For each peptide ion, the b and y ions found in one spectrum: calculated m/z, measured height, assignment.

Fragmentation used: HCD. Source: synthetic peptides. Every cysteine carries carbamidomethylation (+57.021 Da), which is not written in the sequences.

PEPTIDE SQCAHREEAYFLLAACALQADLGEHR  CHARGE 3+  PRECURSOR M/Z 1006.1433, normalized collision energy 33
175.119 20 y1
216.098 6 b2
312.178 28 y2
376.129 2 b3
435.188 1 b7^2
441.220 3 y3
463.228 1 y8^2
498.242 12 y4
499.709 16 b8^2
519.770 2 y9^2
535.228 51 b9^2
584.225 3 b5
611.326 51 y5
616.759 85 b10^2
635.304 3 y11^2
690.294 100 b11^2
726.353 20 y6
740.326 3 b6
746.836 65 b12^2
797.390 31 y7
803.378 23 b13^2
838.896 17 b14^2
869.368 2 b7
874.415 7 b15^2
925.449 32 y8
954.430 2 b16^2
974.491 3 y17^2
998.411 6 b8
1010.009 1 y18^2
1038.533 30 y9
1069.448 9 b9
1109.570 22 y10
1232.511 10 b10
1269.600 29 y11
1340.638 29 y12
1379.580 10 b11
1411.675 20 y13
1492.664 6 b12
1524.759 6 y14
1605.748 3 b13
1637.843 2 y15
1676.785 2 b14
1747.822 1 b15

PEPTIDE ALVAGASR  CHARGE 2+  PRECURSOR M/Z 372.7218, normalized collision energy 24
175.119 2 y1
185.128 58 b2
231.127 1 y5^2
262.151 2 y2
280.661 11 y6^2
284.197 18 b3
333.188 3 y3
337.203 1 y7^2
355.234 2 b4
390.210 53 y4
412.255 1 b5
461.247 100 y5
560.315 91 y6
673.399 1 y7

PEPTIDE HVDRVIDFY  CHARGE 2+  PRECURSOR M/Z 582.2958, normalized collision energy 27
182.081 19 y1
237.135 26 b2
254.635 2 b4^2
304.169 4 b5^2
329.150 16 y2
352.162 2 b3
360.711 16 b6^2
418.225 100 b7^2
444.177 2 y3
491.759 55 b8^2
508.263 2 b4
557.261 1 y4
607.331 5 b5
720.415 12 b6
812.430 6 y6
835.442 40 b7
927.457 47 y7
982.510 18 b8
1026.526 34 y8

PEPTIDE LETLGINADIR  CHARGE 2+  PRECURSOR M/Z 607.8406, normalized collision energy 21
175.119 4 y1
243.134 56 b2
288.203 24 y2
344.182 39 b3
351.201 1 y6^2
379.711 1 y7^2
403.230 5 y3
436.253 3 y8^2
457.266 14 b4
474.267 7 y4
486.777 53 y9^2
514.287 10 b5
551.299 7 y10^2
588.310 47 y5
627.371 12 b6
701.394 20 y6
741.414 3 b7
758.416 100 y7
812.451 2 b8
871.500 27 y8
927.478 7 b9
972.547 58 y9
1040.562 1 b10
1101.590 3 y10

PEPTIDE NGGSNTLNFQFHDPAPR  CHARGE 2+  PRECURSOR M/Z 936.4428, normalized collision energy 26
175.119 2 y1
229.093 1 b3
272.172 7 y2
316.125 1 b4
440.262 100 y4
531.216 2 b6
555.289 11 y5
692.347 10 y6
778.884 2 y13^2
822.400 2 y14^2
839.416 10 y7
850.911 6 y15^2
879.421 5 y16^2
905.411 2 b9
967.474 7 y8
1033.470 2 b10
1114.543 7 y9
1228.586 16 y10
1317.597 2 b12
1341.670 4 y11
1432.624 23 b13

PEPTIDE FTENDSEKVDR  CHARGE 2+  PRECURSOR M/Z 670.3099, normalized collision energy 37
175.119 99 y1
249.123 29 b2
290.146 35 y2
367.196 10 y6^2
389.214 41 y3
424.709 14 y7^2
481.731 26 y8^2
517.309 48 y4
546.252 15 y9^2
596.776 18 y10^2
646.352 24 y5
733.384 100 y6
848.411 56 y7
962.454 76 y8
1091.496 64 y9
1192.544 18 y10

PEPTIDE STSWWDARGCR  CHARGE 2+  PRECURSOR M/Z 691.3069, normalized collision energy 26
175.119 24 y1
189.087 4 b2
310.158 100 y5^2
335.150 4 y2
392.171 19 y3
462.198 3 b4
553.751 6 y8^2
597.267 14 y9^2
619.309 79 y5
648.278 6 b5
734.336 11 y6
763.305 25 b6
990.443 14 b8
1106.495 5 y8
1207.495 17 b10

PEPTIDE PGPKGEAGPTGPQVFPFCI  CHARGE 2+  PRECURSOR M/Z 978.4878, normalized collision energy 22
292.133 23 y2
380.229 3 b4
439.201 4 y3
536.254 100 y4
566.293 4 b6
587.796 5 b13^2
637.330 21 b7
683.322 40 y5
694.352 5 b8
710.865 15 b15^2
759.391 8 b16^2
791.405 2 b9
832.925 11 b17^2
892.452 7 b10
901.451 3 y17^2
910.449 2 y7
912.941 14 b18^2
929.961 4 y18^2
949.474 8 b11
1007.502 5 y8
1046.526 2 b12
1064.523 6 y9
1174.585 5 b13
1262.624 3 y11
1273.654 32 b14
1319.645 5 y12
1390.682 3 y13
1420.722 95 b15
1576.746 2 y15
1664.843 4 b17